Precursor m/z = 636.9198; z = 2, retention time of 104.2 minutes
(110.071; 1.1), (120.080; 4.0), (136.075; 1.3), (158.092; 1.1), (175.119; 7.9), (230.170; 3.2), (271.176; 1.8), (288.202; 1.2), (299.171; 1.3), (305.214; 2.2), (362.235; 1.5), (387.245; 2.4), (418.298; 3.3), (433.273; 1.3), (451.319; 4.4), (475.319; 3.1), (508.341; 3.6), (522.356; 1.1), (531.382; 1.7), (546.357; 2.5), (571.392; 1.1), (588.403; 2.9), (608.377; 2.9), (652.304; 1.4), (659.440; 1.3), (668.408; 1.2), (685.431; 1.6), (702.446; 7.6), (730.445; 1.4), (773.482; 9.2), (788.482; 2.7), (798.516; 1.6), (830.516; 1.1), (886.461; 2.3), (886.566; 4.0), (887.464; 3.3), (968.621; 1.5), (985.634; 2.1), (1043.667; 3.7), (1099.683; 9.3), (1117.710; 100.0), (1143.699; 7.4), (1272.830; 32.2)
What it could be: {"[+304.2071]-GLLNAIVIR": "very high, 99%"}
PTMs: a TMTpro tag on the N-terminus; Molecular formula: C52[13C]7H106N14[15N]2O14; Error: +0.0 ppm; Share of listed intensity explained: 33%; Bonds covered: 8 of 8; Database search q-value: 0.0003; Order not fixed by the main ion series: none
Fragment ions: 1272.830: precursor, 773.482: b(5), 175.119: y(1), 702.446: b(4), 886.566: b(6), 475.319: b(2), 588.403: b(3), 305.214: intact tag, 985.634: b(7), 271.176: y(2)-NH3, 798.516: y(7), 685.431: y(6), 362.235: b(1), 288.202: y(2), 668.408: y(6)-NH3, 571.392: y(5), 158.092: y(1)-NH3

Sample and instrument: Sample organism: Mus musculus. Sample details: material: chondrocytes; extract: total protein (unenriched); fraction: 10. Digestion was done with trypsin. What were the spectra measured on? Orbitrap Fusion Lumos.